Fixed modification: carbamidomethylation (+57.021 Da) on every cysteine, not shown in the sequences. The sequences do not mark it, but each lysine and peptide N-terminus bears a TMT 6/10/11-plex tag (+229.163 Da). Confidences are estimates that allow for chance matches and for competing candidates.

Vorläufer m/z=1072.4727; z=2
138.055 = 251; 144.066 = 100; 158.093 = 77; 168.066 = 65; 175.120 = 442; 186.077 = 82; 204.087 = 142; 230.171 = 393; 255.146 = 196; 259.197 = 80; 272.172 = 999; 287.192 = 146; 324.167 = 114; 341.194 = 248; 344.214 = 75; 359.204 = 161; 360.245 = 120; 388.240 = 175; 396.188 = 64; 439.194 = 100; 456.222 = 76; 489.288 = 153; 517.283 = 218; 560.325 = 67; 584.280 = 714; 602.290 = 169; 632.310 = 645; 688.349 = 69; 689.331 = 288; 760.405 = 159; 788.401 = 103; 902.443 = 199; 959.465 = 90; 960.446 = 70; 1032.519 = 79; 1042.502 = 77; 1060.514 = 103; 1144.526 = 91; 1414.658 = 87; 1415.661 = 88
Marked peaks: -
Sequences that fit: not identified
Measured neutral mass: 2142.931 Da

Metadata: The sample was taken from Mus musculus. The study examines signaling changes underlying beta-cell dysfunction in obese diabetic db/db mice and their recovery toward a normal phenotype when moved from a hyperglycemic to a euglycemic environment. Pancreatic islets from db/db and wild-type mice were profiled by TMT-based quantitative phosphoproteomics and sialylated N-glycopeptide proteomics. Experimental condition: strain: C57BL/6J; material: pancreatic islets.